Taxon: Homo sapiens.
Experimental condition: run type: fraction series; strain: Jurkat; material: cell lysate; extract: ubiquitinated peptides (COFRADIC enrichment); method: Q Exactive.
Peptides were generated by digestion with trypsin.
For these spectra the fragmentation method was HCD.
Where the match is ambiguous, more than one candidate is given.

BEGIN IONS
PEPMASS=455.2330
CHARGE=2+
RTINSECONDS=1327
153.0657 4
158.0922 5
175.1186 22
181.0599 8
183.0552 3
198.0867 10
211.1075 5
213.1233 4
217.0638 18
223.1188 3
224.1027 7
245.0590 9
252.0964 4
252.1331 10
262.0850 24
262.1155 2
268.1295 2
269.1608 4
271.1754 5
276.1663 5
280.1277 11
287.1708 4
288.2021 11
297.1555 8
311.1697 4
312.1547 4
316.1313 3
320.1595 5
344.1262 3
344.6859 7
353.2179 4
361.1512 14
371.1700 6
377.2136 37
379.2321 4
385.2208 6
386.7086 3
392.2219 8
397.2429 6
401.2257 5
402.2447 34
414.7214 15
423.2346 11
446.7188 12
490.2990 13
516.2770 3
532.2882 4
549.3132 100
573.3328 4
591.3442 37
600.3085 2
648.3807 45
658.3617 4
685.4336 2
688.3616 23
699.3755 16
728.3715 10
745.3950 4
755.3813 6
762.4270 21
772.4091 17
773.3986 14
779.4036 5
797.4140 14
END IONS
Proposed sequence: M(+15.99)NVFNIR, probability 99%
Formula: C39H64N12O11S; Calculated mass: 908.4538 Da; From protein: Pseudouridylate synthase PUS7L (PUS7L, Q9H0K6); Species: Homo sapiens; Precursor neutral mass: 908.451 Da; Residues the ladder does not order: none
Ion assignments: 158.0922 = y1-NH3+, 175.1186 = y1+, 198.0867 = b2-CH4SO+, 245.0590 = b2-NH3+, 262.0850 = b2+, 262.1155 = int(FN), 271.1754 = y2-NH3+, 288.2021 = y2+, 297.1555 = b3-CH4SO+, 344.1262 = b3-NH3+, 361.1512 = b3+, 385.2208 = y3-NH3+, 402.2447 = y3+, 423.2346 = precursor-CH4SO++, 446.7188 = precursor-NH3++, 532.2882 = y4-NH3+, 549.3132 = y4+, 648.3807 = y5+, 745.3950 = y6-NH3+, 762.4270 = y6+